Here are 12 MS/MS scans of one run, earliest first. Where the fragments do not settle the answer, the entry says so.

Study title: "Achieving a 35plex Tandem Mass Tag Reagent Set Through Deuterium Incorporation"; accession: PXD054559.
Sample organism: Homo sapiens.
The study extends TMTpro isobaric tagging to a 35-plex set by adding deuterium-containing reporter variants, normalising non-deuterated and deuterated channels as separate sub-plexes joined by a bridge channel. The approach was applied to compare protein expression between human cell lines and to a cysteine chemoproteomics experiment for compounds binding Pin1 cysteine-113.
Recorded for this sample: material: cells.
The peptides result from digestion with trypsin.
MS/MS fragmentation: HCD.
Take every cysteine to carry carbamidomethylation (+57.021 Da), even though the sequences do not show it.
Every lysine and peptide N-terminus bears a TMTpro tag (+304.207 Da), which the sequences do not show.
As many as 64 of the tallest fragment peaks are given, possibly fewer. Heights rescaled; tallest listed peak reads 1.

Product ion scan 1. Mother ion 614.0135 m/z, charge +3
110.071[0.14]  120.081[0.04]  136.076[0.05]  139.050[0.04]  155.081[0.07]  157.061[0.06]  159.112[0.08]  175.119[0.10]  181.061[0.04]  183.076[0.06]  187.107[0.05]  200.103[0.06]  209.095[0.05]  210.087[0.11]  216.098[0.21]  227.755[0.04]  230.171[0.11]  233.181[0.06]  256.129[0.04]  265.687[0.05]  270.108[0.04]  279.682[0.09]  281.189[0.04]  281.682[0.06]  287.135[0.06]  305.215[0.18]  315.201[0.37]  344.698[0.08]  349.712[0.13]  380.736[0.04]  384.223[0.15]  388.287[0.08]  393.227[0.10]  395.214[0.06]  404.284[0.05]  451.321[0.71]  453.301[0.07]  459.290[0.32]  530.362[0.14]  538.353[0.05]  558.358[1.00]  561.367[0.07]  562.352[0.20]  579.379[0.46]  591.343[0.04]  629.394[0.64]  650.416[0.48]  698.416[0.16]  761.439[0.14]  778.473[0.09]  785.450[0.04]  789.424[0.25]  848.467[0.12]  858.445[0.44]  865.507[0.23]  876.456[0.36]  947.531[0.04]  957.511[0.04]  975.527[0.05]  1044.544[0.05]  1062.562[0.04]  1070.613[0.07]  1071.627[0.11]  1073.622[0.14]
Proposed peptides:
1) PGVACSVSQAQK (confidence 99%)
Modified residues: only the fixed ones
Chemical formula: C66[13C]14H136N18[15N]4O24S
Precursor neutral mass: 1839.019 Da
Peak assignments: 159.112 [int. SV-CO]; 187.107 [int. SV]; 200.103 [int. QA]; 216.098 [int. SQ]; 281.682 [y(2)-NH3 2+]; 287.135 [int. SQA]; 305.215 [tag ion]; 451.321 [y(1)]; 459.290 [b(2)]; 530.362 [a(3)]; 558.358 [b(3)]; 561.367 [y(2)-H2O]; 562.352 [y(2)-NH3]; 579.379 [y(2)]; 629.394 [b(4)]; 650.416 [y(3)]; 778.473 [y(4)]; 789.424 [b(5)]; 848.467 [a(6)]; 858.445 [b(6)-H2O]; 865.507 [y(5)]; 876.456 [b(6)]; 947.531 [a(7)]; 957.511 [b(7)-H2O]; 975.527 [b(7)]; 1044.544 [b(8)-H2O]; 1062.562 [b(8)]

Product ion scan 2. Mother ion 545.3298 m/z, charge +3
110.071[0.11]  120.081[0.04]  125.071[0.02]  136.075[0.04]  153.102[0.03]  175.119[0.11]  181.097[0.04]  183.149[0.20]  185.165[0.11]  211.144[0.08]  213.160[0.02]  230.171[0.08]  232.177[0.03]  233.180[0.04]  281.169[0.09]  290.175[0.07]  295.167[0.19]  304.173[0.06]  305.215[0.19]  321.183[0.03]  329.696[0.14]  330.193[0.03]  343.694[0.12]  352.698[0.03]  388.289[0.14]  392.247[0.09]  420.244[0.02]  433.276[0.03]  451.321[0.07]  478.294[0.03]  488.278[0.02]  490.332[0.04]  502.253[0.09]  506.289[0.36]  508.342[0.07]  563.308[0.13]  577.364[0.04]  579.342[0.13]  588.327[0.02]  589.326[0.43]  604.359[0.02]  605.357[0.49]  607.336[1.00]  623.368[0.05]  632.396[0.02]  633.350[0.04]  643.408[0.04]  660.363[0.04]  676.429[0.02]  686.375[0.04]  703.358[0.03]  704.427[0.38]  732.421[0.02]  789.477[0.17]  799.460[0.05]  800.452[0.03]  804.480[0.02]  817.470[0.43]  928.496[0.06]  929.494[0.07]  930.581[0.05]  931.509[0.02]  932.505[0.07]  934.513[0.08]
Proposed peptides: no peptide assigned
Precursor neutral mass: 1632.968 Da

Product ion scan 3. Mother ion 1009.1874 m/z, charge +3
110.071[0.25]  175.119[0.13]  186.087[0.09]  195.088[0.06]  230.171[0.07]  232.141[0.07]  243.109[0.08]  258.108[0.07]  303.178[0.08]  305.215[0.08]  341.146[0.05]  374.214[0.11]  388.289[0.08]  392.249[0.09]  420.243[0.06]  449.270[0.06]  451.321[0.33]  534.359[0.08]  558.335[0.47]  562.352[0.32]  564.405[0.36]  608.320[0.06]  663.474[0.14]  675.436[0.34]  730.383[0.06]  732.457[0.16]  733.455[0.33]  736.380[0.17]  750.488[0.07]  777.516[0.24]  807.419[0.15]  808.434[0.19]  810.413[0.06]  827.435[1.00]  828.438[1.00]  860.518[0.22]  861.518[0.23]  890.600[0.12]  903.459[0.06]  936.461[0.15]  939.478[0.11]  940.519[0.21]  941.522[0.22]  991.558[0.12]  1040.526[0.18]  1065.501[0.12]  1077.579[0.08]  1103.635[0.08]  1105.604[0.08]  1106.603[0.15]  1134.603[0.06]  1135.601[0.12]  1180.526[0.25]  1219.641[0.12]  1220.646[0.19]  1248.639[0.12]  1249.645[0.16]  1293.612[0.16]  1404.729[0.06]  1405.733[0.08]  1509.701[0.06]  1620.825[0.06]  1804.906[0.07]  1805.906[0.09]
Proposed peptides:
1) SGLLGQMNNPSTN(+0.98)GVNGHLPGDALAAGR via the M+2 peak (confidence 50%)
2) SGLLGQMNNPSTNGVN(+0.98)GHLPGDALAAGR via the M+2 peak (confidence 25%)
3) SGLLGQMNNPSTNGVNGHLPGDALAAGR via the M+3 peak (confidence 10%)
The extra dalton could be deamidation or an isotope peak.
Precursor neutral mass: 3024.540 Da (M+2 peak)
Peak assignments, assuming the first: 110.071 [H immonium]; 175.119 [y(1)]; 186.087 [int. GQ]; 195.088 [int. GH]; 232.141 [y(2)]; 303.178 [y(3)]; 305.215 [tag ion]; 341.146 [int. PGDA]; 374.214 [y(4)]; 392.249 [b(1)]; 449.270 [b(2)]; 534.359 [a(3)]; 558.335 [y(6)]; 562.352 [b(3)]; 675.436 [b(4)]; 730.383 [y(8)]; 732.457 [b(5)]; 733.455 [b(5) M+1]; 810.413 [y(9)-NH3]; 827.435 [y(9)]; 828.438 [y(9) M+1]; 860.518 [b(6)]; 861.518 [b(6) M+1]; 940.519 [y(10)]; 941.522 [y(10) M+1]; 991.558 [b(7)]; 1077.579 [y(11)]; 1105.604 [b(8)]; 1106.603 [b(8) M+1]; 1134.603 [y(12)]; 1135.601 [y(12) M+1]; 1219.641 [b(9)]; 1220.646 [b(9) M+1]; 1248.639 [y(13)]; 1249.645 [y(13) M+1]; 1404.729 [y(15)]; 1405.733 [y(15) M+1]; 1620.825 [y(17)]; 1804.906 [y(19)]; 1805.906 [y(19) M+1]

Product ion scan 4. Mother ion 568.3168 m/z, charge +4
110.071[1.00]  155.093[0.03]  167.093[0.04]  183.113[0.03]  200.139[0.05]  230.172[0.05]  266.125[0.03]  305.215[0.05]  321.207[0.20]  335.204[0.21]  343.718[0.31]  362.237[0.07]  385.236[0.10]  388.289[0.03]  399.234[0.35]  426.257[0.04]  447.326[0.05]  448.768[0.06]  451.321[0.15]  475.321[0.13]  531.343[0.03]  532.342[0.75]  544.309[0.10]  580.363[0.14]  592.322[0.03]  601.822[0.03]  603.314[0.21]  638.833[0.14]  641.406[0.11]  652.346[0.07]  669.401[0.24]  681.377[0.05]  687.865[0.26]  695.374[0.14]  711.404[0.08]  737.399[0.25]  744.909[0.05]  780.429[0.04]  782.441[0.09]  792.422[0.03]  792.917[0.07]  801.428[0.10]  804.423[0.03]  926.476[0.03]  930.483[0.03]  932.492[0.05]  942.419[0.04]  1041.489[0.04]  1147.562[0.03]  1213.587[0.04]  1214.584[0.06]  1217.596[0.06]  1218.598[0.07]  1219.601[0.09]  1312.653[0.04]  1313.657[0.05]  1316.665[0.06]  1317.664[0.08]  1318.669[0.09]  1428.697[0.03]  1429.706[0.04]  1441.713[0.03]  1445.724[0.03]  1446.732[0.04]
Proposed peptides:
1) GLGHQVATDALVAMEK, carrying a sodium ion in place of a proton (+21.982 Da) at an undetermined site (confidence 90%)
Precursor neutral mass: 2269.238 Da
Peak assignments: 110.071 [H immonium]; 266.125 [int. HQ]; 305.215 [tag ion]; 335.204 [b(4) 2+]; 362.237 [b(1)]; 399.234 [b(5) 2+]; 447.326 [a(2)]; 448.768 [b(6) 2+]; 451.321 [y(1)]; 475.321 [b(2)]; 532.342 [b(3)]; 580.363 [y(2)]; 601.822 [y(8) 2+]; 603.314 [b(9) 2+]; 638.833 [b(10) 2+]; 641.406 [a(4)]; 652.346 [y(9) 2+]; 669.401 [b(4)]; 687.865 [y(10) 2+]; 695.374 [b(11) 2+]; 711.404 [y(3)]; 737.399 [y(11) 2+]; 744.909 [b(12) 2+]; 780.429 [b(13) 2+]; 782.441 [y(4)]; 792.422 [y(12)-H2O 2+]; 792.917 [y(12)-NH3 2+]; 801.428 [y(12) 2+]

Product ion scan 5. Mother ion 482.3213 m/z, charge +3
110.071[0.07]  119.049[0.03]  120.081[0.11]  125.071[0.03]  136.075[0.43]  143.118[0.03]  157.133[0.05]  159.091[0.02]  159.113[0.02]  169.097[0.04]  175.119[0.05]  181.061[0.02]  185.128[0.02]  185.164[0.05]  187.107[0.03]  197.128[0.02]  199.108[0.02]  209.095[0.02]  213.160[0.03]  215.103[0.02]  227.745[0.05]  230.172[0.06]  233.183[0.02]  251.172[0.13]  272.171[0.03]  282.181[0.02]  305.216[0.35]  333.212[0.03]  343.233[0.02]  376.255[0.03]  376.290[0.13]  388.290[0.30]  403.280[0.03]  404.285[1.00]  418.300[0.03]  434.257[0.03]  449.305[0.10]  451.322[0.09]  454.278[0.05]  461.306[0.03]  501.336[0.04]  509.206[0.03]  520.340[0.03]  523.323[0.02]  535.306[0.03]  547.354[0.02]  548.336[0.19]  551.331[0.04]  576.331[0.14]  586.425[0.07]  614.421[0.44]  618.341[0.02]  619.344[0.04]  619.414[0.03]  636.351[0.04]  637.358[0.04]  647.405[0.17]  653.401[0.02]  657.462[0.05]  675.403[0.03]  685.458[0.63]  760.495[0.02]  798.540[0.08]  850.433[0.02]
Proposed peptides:
1) VPLAIVN(-17.03)K (confidence 40%)
Precursor neutral mass: 1443.942 Da
Peak assignments: 157.133 [int. LA-CO]; 185.128 [int. LA]; 185.164 [int. IV-CO]; 213.160 [int. IV]; 282.181 [int. PLA]; 305.216 [tag ion]; 376.290 [a(1)]; 404.285 [b(1)]; 451.322 [y(1)]; 501.336 [b(2)]; 548.336 [y(2)]; 586.425 [a(3)]; 614.421 [b(3)]; 647.405 [y(3)]; 657.462 [a(4)]; 685.458 [b(4)]; 760.495 [y(4)]; 798.540 [b(5)]

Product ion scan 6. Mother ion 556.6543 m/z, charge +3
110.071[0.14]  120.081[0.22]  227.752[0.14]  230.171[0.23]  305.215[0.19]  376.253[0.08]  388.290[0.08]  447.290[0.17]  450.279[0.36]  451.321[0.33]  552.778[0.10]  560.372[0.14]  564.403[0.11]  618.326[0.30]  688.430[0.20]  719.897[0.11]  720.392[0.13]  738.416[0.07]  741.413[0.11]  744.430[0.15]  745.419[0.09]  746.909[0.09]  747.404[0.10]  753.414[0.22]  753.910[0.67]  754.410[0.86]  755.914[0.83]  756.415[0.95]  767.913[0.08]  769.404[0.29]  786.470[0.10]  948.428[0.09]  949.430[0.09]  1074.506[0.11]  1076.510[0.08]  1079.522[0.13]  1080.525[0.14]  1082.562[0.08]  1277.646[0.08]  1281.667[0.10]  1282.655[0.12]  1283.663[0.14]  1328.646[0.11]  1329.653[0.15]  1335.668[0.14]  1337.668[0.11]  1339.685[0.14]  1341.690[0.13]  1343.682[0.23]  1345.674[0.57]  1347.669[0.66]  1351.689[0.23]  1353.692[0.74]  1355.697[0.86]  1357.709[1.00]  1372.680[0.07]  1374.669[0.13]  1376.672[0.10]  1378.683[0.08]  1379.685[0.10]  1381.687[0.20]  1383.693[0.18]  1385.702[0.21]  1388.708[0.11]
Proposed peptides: not identified
Precursor neutral mass: 1666.941 Da

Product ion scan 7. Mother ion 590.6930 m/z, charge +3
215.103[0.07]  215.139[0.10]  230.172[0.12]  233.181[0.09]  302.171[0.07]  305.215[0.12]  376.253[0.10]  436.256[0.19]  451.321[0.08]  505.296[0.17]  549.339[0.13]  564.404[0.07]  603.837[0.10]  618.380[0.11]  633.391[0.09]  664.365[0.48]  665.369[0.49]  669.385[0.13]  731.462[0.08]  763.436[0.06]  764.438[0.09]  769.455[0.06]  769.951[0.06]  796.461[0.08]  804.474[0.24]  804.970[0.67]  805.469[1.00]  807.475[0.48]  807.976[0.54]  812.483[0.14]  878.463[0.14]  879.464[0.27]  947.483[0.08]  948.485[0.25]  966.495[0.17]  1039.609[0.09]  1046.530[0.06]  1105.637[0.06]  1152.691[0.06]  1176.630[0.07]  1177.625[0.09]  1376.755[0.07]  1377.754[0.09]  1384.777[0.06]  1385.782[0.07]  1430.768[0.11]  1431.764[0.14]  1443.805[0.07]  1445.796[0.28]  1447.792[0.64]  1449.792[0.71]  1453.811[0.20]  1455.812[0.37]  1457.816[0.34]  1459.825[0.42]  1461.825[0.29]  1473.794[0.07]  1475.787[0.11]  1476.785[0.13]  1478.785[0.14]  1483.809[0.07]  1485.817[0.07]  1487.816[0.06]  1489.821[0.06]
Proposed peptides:
1) AELIVQPELK + a sodium ion in place of a proton (+21.982 Da) (site open) (confidence 40%)
Precursor neutral mass: 1769.057 Da
Peak assignments: 305.215 [tag ion]; 376.253 [b(1)]; 451.321 [y(1)]; 505.296 [b(2)]; 564.404 [y(2)]; 618.380 [b(3)]; 633.391 [y(8) 2+]; 731.462 [b(4)]; 812.483 [y(4)]; 1039.609 [y(6)]; 1152.691 [y(7)]

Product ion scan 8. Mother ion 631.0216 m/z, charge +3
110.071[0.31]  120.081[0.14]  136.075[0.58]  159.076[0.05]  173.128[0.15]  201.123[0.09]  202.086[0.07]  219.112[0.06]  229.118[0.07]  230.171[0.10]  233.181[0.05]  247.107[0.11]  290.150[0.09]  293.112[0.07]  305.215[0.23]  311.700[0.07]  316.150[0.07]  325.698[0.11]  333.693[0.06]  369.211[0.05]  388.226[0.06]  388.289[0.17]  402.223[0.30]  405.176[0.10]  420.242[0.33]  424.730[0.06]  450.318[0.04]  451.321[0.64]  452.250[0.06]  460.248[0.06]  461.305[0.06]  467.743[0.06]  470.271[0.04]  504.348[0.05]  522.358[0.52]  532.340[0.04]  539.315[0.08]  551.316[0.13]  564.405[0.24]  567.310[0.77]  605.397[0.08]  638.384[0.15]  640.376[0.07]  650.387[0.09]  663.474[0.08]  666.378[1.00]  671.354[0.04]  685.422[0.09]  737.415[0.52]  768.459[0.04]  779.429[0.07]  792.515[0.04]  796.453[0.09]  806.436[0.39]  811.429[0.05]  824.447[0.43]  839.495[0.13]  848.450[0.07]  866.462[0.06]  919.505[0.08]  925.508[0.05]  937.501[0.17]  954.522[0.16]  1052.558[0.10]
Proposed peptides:
1) DFVASIDAT(-18.01)YAK (confidence 90%)
Modified residues: dehydration on T9
Chemical formula: C75[13C]14H137N15[15N]4O25
Precursor neutral mass: 1890.043 Da
Peak assignments: 120.081 [F immonium]; 136.075 [Y immonium]; 159.076 [int. AS]; 173.128 [int. SI-CO]; 201.123 [int. SI]; 219.112 [int. T(-18.01)Y-CO]; 229.118 [int. ID]; 247.107 [int. T(-18.01)Y]; 305.215 [tag ion]; 316.150 [int. SID]; 420.242 [b(1)]; 451.321 [y(1)]; 504.348 [y(2)-H2O]; 522.358 [y(2)]; 539.315 [a(2)]; 567.310 [b(2)]; 638.384 [a(3)]; 666.378 [b(3)]; 685.422 [y(3)]; 737.415 [b(4)]; 768.459 [y(4)]; 796.453 [a(5)]; 806.436 [b(5)-H2O]; 824.447 [b(5)]; 839.495 [y(5)]; 937.501 [y(6)-NH3]; 954.522 [y(6)]; 1052.558 [b(7)]

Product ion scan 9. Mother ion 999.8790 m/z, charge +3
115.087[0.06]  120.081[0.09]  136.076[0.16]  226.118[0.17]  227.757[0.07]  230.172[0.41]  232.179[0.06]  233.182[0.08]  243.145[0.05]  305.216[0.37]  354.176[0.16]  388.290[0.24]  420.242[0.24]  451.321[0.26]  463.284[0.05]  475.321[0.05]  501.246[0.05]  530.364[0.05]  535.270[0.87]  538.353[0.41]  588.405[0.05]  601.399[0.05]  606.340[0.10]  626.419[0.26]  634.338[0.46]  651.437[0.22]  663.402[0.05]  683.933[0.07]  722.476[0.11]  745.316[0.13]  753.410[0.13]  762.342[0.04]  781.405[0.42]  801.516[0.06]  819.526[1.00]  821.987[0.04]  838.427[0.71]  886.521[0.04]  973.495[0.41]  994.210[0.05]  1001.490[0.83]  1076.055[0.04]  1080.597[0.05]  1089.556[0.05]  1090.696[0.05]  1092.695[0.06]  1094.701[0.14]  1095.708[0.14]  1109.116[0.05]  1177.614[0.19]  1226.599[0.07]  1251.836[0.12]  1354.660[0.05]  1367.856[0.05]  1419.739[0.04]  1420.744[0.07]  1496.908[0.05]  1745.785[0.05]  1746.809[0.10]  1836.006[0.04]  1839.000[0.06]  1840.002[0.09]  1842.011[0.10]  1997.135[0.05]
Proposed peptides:
1) DDVFGYPQQFEDKPALSK via the M+1 peak (confidence 90%)
Modified residues: only the fixed ones
Chemical formula: C119[13C]21H213N25[15N]6O40
Precursor neutral mass: 2996.615 Da (M+1 peak)
Peak assignments: 120.081 [F immonium]; 136.076 [Y immonium]; 226.118 [int. PQ]; 305.216 [tag ion]; 354.176 [int. PQQ]; 420.242 [b(1)]; 451.321 [y(1)]; 501.246 [int. PQQF]; 530.364 [int. KP]; 535.270 [b(2)]; 538.353 [y(2)]; 601.399 [int. KPA]; 606.340 [a(3)]; 626.419 [y(6) 2+]; 634.338 [b(3)]; 651.437 [y(3)]; 683.933 [y(7) 2+]; 722.476 [y(4)]; 745.316 [int. PQQFED]; 753.410 [a(4)]; 781.405 [b(4)]; 801.516 [y(5)-H2O]; 819.526 [y(5)]; 821.987 [y(9) 2+]; 838.427 [b(5)]; 973.495 [a(6)]; 1001.490 [b(6)]; 1089.556 [b(13) 2+]; 1226.599 [b(8)]; 1251.836 [y(6)]; 1354.660 [b(9)]; 1745.785 [b(12)]

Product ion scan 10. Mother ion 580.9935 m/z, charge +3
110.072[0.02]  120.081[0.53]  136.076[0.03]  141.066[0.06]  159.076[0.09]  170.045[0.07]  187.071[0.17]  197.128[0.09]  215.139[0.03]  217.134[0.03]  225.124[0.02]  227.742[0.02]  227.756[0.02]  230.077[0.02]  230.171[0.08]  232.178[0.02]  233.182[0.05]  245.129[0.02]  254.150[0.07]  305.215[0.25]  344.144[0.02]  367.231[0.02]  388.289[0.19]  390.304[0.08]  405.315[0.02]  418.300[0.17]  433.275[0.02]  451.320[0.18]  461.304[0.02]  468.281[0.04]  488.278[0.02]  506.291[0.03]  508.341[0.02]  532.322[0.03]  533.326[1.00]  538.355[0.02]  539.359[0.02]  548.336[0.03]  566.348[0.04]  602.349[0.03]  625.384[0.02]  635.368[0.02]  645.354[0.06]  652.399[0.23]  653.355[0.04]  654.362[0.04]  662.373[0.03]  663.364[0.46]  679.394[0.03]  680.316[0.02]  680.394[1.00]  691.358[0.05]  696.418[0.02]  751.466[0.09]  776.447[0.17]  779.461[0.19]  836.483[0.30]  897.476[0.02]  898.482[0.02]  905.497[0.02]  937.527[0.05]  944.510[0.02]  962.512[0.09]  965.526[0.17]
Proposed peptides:
1) IDFVGELN(-17.03)DK (confidence 75%)
Precursor neutral mass: 1739.959 Da
Peak assignments: 120.081 [F immonium]; 159.076 [int. GE-CO]; 187.071 [int. GE]; 305.215 [tag ion]; 390.304 [a(1)]; 418.300 [b(1)]; 451.320 [y(1)]; 533.326 [b(2)]; 548.336 [y(2)-H2O]; 566.348 [y(2)]; 645.354 [y(3)-H2O]; 652.399 [a(3)]; 663.364 [y(3)]; 680.394 [b(3)]; 751.466 [a(4)]; 776.447 [y(4)]; 779.461 [b(4)]; 836.483 [b(5)]; 905.497 [y(5)]; 937.527 [a(6)]; 944.510 [y(6)-H2O]; 962.512 [y(6)]; 965.526 [b(6)]

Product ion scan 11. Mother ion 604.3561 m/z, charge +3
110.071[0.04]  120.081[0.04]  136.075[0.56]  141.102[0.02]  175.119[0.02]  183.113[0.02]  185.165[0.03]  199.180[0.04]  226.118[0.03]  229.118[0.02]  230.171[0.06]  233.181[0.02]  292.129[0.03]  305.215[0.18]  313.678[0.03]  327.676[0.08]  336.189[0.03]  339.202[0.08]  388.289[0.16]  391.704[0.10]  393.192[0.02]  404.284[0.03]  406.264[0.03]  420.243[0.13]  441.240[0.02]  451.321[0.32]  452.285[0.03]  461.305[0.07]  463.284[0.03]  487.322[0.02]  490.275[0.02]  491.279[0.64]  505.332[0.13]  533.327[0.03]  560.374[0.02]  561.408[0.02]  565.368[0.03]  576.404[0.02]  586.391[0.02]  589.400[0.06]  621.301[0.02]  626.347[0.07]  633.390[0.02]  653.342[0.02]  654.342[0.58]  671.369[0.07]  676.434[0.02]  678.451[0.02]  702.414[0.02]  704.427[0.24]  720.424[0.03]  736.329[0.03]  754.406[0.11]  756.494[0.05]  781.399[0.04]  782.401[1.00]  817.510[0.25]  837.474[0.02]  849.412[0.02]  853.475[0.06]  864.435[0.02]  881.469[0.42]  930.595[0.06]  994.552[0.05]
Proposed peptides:
1) DAYQVILD(-18.01)GVK (confidence 60%)
Precursor neutral mass: 1810.046 Da
Peak assignments: 136.075 [Y immonium]; 292.129 [int. YQ]; 305.215 [tag ion]; 420.243 [b(1)]; 451.321 [y(1)]; 463.284 [a(2)]; 491.279 [b(2)]; 589.400 [y(3)-H2O]; 626.347 [a(3)]; 654.342 [b(3)]; 704.427 [y(4)]; 754.406 [a(4)]; 782.401 [b(4)]; 817.510 [y(5)]; 853.475 [a(5)]; 864.435 [b(5)-NH3]; 881.469 [b(5)]; 930.595 [y(6)]; 994.552 [b(6)]

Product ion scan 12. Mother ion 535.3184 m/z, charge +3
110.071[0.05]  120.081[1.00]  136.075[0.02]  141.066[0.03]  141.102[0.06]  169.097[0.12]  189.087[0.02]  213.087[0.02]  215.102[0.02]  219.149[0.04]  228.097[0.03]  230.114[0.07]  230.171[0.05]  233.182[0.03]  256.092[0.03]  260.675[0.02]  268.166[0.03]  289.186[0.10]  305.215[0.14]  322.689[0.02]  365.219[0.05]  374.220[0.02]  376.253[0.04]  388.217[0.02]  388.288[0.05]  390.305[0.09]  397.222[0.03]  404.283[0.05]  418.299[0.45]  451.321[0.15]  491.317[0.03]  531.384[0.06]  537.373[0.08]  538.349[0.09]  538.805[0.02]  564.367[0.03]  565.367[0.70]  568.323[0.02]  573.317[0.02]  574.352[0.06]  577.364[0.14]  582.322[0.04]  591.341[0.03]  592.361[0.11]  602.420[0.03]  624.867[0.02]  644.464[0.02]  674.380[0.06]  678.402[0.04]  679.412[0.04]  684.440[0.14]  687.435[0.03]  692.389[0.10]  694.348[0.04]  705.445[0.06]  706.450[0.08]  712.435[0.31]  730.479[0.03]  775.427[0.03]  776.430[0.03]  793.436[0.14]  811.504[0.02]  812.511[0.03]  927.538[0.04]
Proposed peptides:
1) LFFVDTGS(-18.01)K (confidence 60%)
2) LFFVDT(-18.01)GSK (confidence 15%)
The fragments leave the site open.
Precursor neutral mass: 1602.933 Da
Peak assignments, assuming the first: 120.081 [F immonium]; 215.102 [int. VD]; 228.097 [int. TGS(-18.01)]; 260.675 [y(2) 2+]; 289.186 [y(3) 2+]; 305.215 [tag ion]; 388.217 [y(5)-H2O 2+]; 390.305 [a(1)]; 397.222 [y(5) 2+]; 418.299 [b(1)]; 451.321 [y(1)]; 537.373 [a(2)]; 565.367 [b(2)]; 577.364 [y(3)]; 684.440 [a(3)]; 712.435 [b(3)]; 775.427 [y(5)-H2O]; 793.436 [y(5)]; 811.504 [b(4)]